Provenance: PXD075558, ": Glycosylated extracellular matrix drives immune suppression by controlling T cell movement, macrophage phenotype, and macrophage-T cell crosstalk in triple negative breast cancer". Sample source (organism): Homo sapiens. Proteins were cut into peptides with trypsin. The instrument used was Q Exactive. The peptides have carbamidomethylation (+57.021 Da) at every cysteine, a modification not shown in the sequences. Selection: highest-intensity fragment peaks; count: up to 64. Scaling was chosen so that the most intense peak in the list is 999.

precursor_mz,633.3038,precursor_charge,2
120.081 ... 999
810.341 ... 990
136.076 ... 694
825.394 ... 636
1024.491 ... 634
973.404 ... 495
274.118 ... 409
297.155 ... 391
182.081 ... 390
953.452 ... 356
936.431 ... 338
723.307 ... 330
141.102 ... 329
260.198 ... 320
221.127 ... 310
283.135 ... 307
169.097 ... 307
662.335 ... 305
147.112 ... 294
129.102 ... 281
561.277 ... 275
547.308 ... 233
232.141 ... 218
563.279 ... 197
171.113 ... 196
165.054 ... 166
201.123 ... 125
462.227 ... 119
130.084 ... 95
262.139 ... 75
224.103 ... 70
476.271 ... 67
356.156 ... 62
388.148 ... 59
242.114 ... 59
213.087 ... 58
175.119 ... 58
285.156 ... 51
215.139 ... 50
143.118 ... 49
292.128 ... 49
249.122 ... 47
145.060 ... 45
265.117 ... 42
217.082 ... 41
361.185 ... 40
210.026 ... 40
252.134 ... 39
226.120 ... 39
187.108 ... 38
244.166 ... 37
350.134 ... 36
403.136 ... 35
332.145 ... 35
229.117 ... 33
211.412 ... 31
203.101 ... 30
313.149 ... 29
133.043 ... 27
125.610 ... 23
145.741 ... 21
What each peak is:
- y1, 147.112
- y2, 260.198
- y4, 476.271
- y5, 547.308
- y6, 662.335
- y7, 825.394
- y8, 953.452
- y9, 1024.491
- y10++, 561.277
- b1, 145.060
- b2, 242.114
- b3, 313.149
- y1-H2O, 129.102
- y1-NH3, 130.084
- y8-NH3, 936.431
- b2-H2O, 224.103
- a3, 285.156
- int(PAQ), 297.155
- int(YDA), 350.134
- imm. Y, 136.076
Best candidate: (carb)-TPAQYDASELK (prob. 0.85)
Mods: carbamylation on the N-terminus; Calculated monoisotopic mass: 1264.5935 Da; Mass error: -0.4 ppm; Matched intensity: 43%; Cleavages seen: 9 of 10; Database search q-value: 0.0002; Observed mass: 1264.593 Da